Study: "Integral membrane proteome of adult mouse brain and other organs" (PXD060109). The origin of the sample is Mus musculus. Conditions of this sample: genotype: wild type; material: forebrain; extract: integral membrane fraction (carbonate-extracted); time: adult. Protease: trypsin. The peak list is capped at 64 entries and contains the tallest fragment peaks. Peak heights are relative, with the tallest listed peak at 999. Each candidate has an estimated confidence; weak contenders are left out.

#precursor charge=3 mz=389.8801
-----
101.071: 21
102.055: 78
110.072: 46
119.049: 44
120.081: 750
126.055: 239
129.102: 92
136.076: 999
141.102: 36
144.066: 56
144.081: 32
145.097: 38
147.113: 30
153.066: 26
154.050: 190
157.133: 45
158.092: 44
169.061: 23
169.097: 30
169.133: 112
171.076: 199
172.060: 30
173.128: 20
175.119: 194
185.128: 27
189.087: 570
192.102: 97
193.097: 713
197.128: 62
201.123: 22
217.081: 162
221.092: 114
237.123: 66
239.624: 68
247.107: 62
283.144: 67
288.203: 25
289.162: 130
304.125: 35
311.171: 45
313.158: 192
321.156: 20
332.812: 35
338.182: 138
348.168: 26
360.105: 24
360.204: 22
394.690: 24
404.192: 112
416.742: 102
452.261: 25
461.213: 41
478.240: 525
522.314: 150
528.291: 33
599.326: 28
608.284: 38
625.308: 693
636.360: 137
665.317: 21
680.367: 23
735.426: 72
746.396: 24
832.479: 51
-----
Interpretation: YTAPVNPHLR (99%)
Modifications: none
Calculated mass: 1166.6196 Da
Error: -1.0 ppm
Matched intensity: 25%
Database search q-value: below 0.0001
From protein: MAM domain-containing glycosylphosphatidylinositol anchor protein 2 (Mdga2, Q3UV20)
Taxon: Mus musculus
Labelled peaks: 110.07 immonium H, 136.08 immonium Y, 158.09 y1-NH3, 175.12 y1, 237.12 a2, 247.11 b2-H2O, 288.20 y2, 311.17 internal-PVN, 416.74 y7^2+, 452.26 y8^2+, 522.31 y4, 636.36 y5, 735.43 y6, 832.48 y7